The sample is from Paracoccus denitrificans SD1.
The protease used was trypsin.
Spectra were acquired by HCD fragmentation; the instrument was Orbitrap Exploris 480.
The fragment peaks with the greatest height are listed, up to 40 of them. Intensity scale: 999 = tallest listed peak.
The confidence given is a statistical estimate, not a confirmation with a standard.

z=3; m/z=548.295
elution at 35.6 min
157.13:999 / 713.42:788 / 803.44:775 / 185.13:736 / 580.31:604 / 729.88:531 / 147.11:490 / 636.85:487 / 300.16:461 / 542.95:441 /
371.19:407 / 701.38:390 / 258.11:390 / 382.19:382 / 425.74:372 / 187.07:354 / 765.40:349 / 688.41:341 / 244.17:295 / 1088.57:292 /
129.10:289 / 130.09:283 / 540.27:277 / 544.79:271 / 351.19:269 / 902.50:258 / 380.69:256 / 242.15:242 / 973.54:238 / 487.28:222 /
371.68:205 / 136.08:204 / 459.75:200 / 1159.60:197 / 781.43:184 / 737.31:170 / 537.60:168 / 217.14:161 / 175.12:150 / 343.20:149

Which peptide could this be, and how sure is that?
LAGELADAVN[Deamidated]GRGTAVK (98%)

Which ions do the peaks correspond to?
157.13 a2+
803.44 y8+
185.13 b2+
580.31 y12++
729.88 y15++
147.11 y1+
636.85 y13++
300.16 int. GEL
371.19 b4+
258.11 int. AGE
187.07 int. GE
765.40 y16++
688.41 y7+
1088.57 y11+
129.10 y1-H2O+
130.09 y1-NH3+
544.79 y11++
902.50 y9+
242.15 b3+
973.54 y10+
487.28 y10++
1159.60 y12+
343.20 a4+

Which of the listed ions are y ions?
y1, y7, y8, y9, y10, y11, y12, y13, y15 and y16.

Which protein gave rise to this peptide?
Small ribosomal subunit protein uS7 (rpsG, A1B022), residues 120 to 136.

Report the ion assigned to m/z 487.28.
That peak, m/z 487.28, is y10++: the last 10 residues (AVNGRGTAVK), charge 2+.